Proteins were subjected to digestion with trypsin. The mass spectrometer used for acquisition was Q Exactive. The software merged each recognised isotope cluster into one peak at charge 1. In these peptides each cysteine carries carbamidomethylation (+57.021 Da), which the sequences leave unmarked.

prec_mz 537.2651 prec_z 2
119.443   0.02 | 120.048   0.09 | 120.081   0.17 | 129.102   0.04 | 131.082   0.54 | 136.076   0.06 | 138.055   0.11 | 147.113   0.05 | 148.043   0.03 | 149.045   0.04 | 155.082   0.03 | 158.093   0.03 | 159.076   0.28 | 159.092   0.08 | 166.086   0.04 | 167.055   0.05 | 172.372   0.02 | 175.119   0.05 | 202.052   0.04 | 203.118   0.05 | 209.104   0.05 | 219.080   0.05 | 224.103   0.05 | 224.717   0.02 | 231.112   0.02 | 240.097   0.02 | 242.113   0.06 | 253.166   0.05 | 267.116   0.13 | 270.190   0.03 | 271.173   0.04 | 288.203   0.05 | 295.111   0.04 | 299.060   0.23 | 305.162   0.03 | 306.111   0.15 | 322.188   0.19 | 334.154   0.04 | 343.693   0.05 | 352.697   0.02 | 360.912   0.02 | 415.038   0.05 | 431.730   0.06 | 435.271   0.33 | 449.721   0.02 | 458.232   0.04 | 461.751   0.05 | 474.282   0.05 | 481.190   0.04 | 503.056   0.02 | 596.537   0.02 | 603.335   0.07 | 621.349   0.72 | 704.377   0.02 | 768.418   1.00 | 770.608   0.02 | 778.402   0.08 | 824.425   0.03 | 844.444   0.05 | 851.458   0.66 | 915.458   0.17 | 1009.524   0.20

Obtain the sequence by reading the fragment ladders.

Precursor neutral mass is 1072.516 Da (m/z 537.2651, charge state 2+).

Take water plus a proton (19.018) as the start and read the y series from the C-terminus:
y1 166.086: +147.068 = F
y2 322.188: +156.102 = R
y3 435.271: +113.083 = L/I
y4 621.349: +186.078 = W
y5 768.418: +147.069 = F
y6 915.458: +147.040 = M(+15.99)
MH+ minus the last y ion: 158.06 = a gap that could be A + S, or G + T

Reading from the N-terminal end, the b series starts at a proton (1.007):
b2 159.076: +158.069 = a gap that could be A + S, or G + T
b3 306.111: +147.035 = M(+15.99)

These steps get as far as [158.069 Da]M[Oxidation]FWLRF, leaving the gaps open. L = Leu or Ile.

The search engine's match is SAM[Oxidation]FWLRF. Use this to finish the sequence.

Gap 158.069 -> SA (158.069)
The peptide's calculated mass is 1072.516 Da.

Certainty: secure
Ion assignments:
m/z 768.42: y5
m/z 621.35: y4
m/z 851.46: y6-CH4SO
m/z 131.08: a2
m/z 435.27: y3
m/z 159.08: b2
m/z 322.19: y2
m/z 915.46: y6
m/z 120.08: imm(F)
m/z 306.11: b3
m/z 267.12: internal-M[Oxidation]F-CO
m/z 159.09: imm(W)
m/z 603.34: y4-H2O
m/z 242.11: b3-CH4SO
m/z 844.44: b7-CH4SO
m/z 219.08: internal-AM[Oxidation]
m/z 458.23: y6++
m/z 295.11: internal-M[Oxidation]F
m/z 334.15: internal-FW
m/z 481.19: internal-M[Oxidation]FW
m/z 166.09: y1
m/z 305.16: y2-NH3
m/z 270.19: internal-LR
m/z 449.72: y6-NH3++